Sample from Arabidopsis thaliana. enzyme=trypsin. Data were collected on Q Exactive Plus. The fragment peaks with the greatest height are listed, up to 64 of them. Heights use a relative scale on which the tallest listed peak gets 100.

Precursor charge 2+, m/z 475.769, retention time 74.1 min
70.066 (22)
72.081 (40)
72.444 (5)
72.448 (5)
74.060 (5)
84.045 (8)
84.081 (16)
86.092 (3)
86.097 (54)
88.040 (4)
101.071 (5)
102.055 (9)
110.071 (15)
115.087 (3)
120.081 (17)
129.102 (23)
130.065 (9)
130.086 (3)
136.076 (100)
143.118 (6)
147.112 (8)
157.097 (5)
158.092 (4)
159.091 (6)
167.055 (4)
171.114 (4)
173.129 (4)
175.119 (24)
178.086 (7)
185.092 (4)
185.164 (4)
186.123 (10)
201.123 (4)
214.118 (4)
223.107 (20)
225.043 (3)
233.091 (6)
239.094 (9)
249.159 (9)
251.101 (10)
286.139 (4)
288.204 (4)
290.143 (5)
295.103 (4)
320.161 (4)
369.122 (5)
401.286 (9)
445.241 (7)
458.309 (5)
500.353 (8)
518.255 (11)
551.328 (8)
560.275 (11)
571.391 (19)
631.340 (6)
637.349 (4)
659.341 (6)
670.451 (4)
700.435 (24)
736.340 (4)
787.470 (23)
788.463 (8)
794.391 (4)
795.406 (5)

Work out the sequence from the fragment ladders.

Precursor record: m/z 475.769 | charge 2+ | neutral mass 949.523 Da.

y series, reading in from the C-terminus, initial value water plus a proton (19.018):
y1 175.119: +156.101 = R
y2 288.204: +113.085 = L/I
y3 401.286: +113.082 = L/I
y4 500.353: +99.067 = V
y5 571.391: +71.038 = A
y6 700.435: +129.044 = E
y7 787.470: +87.035 = S
Remaining mass between the last y ion and MH+: 163.06 = Y

With a calculated mass of 949.523 Da, YSEAVLLR is the matched peptide. These steps cannot tell L from I.

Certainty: 0.99
What each peak is: {"immonium V": 72.081, "immonium E-H2O": 84.045, "immonium L/I": 86.097, "immonium E": 102.055, "immonium Y": 136.076, "int. AV-CO": 143.118, "y1-NH3+": 158.092, "int. AV": 171.114, "y1+": 175.119, "a2+": 223.107, "b2-H2O+": 233.091, "b2+": 251.101, "y2+": 288.204, "y3+": 401.286, "y4+": 500.353, "y5+": 571.391, "y6+": 700.435, "y7+": 787.470}